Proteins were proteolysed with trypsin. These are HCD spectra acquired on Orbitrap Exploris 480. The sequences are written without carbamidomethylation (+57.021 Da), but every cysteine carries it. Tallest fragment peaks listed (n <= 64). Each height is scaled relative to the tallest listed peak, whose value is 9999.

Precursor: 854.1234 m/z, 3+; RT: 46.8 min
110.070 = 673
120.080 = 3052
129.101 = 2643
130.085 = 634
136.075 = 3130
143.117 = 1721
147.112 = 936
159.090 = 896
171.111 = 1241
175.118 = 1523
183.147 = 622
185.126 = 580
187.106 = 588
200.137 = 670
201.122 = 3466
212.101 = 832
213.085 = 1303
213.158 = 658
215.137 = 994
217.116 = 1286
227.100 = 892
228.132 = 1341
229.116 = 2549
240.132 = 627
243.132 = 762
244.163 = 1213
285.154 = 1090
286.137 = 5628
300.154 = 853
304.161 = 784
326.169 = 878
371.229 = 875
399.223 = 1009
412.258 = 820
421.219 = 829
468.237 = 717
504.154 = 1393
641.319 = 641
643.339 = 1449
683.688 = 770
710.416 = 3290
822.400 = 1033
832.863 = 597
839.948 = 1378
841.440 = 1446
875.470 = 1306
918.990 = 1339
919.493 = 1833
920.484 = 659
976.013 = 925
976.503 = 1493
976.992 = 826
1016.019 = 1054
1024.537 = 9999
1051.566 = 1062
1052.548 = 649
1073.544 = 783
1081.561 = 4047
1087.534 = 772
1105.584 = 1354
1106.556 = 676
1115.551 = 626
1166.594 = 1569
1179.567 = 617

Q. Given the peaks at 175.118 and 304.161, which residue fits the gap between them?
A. Taking the difference yields 129.043, in agreement with glutamate (E), residue mass 129.043.

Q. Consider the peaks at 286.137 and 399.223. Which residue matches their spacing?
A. A gap of 113.086 fits leucine or isoleucine (L/I), residue mass 113.084.

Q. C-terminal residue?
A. Arginine (R)

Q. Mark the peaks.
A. {"y1 +R": 175.118, "y2 +E": 304.161, "y7": 841.440, "y7(2+)": 421.219, "y9 +PL": 1051.566, "y12(2+) +IRV": 710.416, "y15(2+) +GSD": 839.948, "y16(2+) +A": 875.470, "y17(2+) +S": 918.990, "y18(2+) +N": 976.013, "y19(2+) +P": 1024.537, "y20(2+) +N": 1081.561, "y22(2+) +GL": 1166.594, "b2 +DL": 229.116, "b3 +G": 286.137, "b4 +L": 399.223, "y19-NH3(2+)": 1016.019, "a2": 201.122, "a4": 371.229, "int LG-CO": 143.117, "int LG": 171.111, "int LN-CO": 200.137, "int NP": 212.101, "int LT": 215.137, "int LN": 228.132, "int GLN": 285.154, "y17(2+) iso1": 919.493}

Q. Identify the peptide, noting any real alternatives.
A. DLGLNPNSAGSDIRVPLPPLTEER, probability 90%